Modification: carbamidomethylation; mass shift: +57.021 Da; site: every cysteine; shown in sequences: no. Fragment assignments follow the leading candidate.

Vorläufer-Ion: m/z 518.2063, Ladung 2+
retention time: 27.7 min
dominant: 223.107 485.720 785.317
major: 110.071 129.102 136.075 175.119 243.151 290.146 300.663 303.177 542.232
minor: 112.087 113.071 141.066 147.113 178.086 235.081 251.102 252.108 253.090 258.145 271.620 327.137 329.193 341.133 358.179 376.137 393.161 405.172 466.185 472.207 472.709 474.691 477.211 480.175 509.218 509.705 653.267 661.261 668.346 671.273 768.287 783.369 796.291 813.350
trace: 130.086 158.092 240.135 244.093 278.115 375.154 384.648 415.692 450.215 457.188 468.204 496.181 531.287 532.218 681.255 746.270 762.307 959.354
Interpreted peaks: 110.071 (Imm-H) | 112.087 (Imm-R-NH3) | 136.075 (Imm-Y) | 158.092 (y1-NH3) | 175.119 (y1) | 223.107 (a2) | 244.093 (int NE) | 251.102 (b2) | 253.090 (int HD) | 271.620 (y4^2) | 278.115 (int YN) | 290.146 (y2) | 327.137 (y5-H2O^2) | 384.648 (y6-NH3^2) | 393.161 (y6^2) | 405.172 (y3) | 466.185 (y7-NH3^2) | 474.691 (y7^2) | 496.181 (int NEHD) | 542.232 (y4) | 653.267 (y5-H2O) | 671.273 (y5) | 746.270 (b6) | 768.287 (y6-NH3) | 785.317 (y6)
Interpretation: SYNEHDDR - high
Chemical formula: C41H58N14O18
Calculated monoisotopic mass: 1034.4054 Da
Precursor mass error: -7.0 ppm
Explained intensity: 52%
Protein's organism: Mus musculus
Measured neutral mass: 1034.398 Da

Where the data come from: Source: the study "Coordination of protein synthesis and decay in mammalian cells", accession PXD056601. Organism: Mus musculus. Digestion protease: trypsin. Spectra from Orbitrap Exploris 480, fragmentation method HCD.